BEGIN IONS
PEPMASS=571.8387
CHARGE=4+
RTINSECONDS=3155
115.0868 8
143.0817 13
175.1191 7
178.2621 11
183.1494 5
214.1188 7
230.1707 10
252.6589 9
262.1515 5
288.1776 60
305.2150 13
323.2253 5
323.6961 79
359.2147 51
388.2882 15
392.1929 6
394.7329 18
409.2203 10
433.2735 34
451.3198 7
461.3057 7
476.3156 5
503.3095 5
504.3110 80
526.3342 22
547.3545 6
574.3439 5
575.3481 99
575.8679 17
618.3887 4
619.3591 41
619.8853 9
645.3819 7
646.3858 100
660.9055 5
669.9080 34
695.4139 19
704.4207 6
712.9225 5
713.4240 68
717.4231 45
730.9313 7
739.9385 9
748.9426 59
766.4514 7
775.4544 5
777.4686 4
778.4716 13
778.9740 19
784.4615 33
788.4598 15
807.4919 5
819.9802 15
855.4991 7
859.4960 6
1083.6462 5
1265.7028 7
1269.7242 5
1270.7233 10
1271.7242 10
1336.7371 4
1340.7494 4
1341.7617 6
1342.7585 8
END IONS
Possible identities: {"(tmtpro)-QAAAAAASTSVK(tmtpro)PIFSR": "99%"}
PTMs: a TMTpro tag on the N-terminus and a TMTpro tag on K12 | Molecular formula: C89[13C]14H172N24[15N]4O29 | Precursor mass error: +2.7 ppm | Matched intensity: 64% | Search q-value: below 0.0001 | Precursor neutral mass: 2283.326 Da | Order taken from the database: T9-S10, P13-I14
Explained peaks: 175.1191 (y1+), 262.1515 (y2+), 409.2203 (y3+), 619.3591 (y5+), 526.3342 (y6++), 575.8679 (y7++), 669.9080 (y9++), 713.4240 (y10++), 748.9426 (y11++), 784.4615 (y12++), 819.9802 (y13++), 855.4991 (y14++), 433.2735 (b1+), 504.3110 (b2+), 575.3481 (b3+), 646.3858 (b4+), 717.4231 (b5+), 788.4598 (b6+), 859.4960 (b7+), 392.1929 (y3-NH3+), 660.9055 (y9-H2O++), 704.4207 (y10-H2O++), 739.9385 (y11-H2O++), 775.4544 (y12-H2O++), 476.3156 (a2+), 547.3545 (a3+), 618.3887 (a4+), 115.0868 (int. AA-CO), 143.0817 (int. AA), 214.1188 (int. AAA), 305.2150 (whole tag)

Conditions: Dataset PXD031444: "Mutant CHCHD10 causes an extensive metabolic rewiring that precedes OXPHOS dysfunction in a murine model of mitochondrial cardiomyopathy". The sample analysed here came from Mus musculus. The sample: material: heart. Proteolytic enzyme: trypsin. These are HCD spectra acquired on Orbitrap Fusion Lumos.